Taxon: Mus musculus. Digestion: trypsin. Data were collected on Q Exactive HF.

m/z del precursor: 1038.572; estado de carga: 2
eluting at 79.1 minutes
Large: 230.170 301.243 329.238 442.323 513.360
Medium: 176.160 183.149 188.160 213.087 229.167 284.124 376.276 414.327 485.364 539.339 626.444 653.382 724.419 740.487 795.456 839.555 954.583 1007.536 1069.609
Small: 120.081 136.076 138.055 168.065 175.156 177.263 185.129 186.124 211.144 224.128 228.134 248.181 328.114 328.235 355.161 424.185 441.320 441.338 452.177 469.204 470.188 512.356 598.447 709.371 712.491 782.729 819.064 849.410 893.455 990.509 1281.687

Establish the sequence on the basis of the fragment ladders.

From precursor m/z 1038.572 and charge 2+, the neutral mass comes to 2075.129 Da.

y series, C-terminal end first, starting from the mass of water plus a proton (19.018):
y1 376.276: +357.258 = K(+229.16)
y2 539.339: +163.063 = Y
y3 653.382: +114.043 = N
y4 724.419: +71.037 = A
y5 795.456: +71.037 = A
y7 1007.536: +212.080 = a gap that may be D + P (this step gives no order)
The whole peptide (MH+) lies 1068.60 above the last y ion, matching an unresolved gap

With a proton (1.007) as the starting point, the b ladder from the N-terminus reads:
b1 329.238: +328.231 = V with the terminal +229.16
b2 442.323: +113.085 = L/I
b3 513.360: +71.037 = A
b4 626.444: +113.084 = L/I
b5 740.487: +114.043 = N
b6 839.555: +99.068 = V
b7 954.583: +115.028 = D
b8 1069.609: +115.026 = D
b10 1281.687: +212.078 = a gap that may be D + P (this step gives no order)

What the steps support is [+229.1629]-VLALNVDD<212.078>AANYK[+229.1629]; they leave the rest open. L = Leu or Ile.

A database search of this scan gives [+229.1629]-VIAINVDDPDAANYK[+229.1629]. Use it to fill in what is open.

212.078: PD, 212.080 by calculation
The peptide's calculated mass is 2075.130 Da.

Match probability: 99%
Fragment assignments: 136.076 Imm-Y; 185.129 internal IA; 213.087 internal DP; 228.134 internal IN; 230.170 whole tag; 284.124 internal PDA; 301.243 a1; 328.114 internal DDP; 329.238 b1; 355.161 internal PDAA; 376.276 y1; 414.327 a2; 442.323 b2; 469.204 internal PDAAN; 485.364 a3; 513.360 b3; 539.339 y2; 598.447 a4; 626.444 b4; 653.382 y3; 712.491 a5; 724.419 y4; 740.487 b5; 795.456 y5; 839.555 b6; 893.455 y6-NH3; 954.583 b7; 990.509 y7-NH3; 1007.536 y7; 1069.609 b8; 1281.687 b10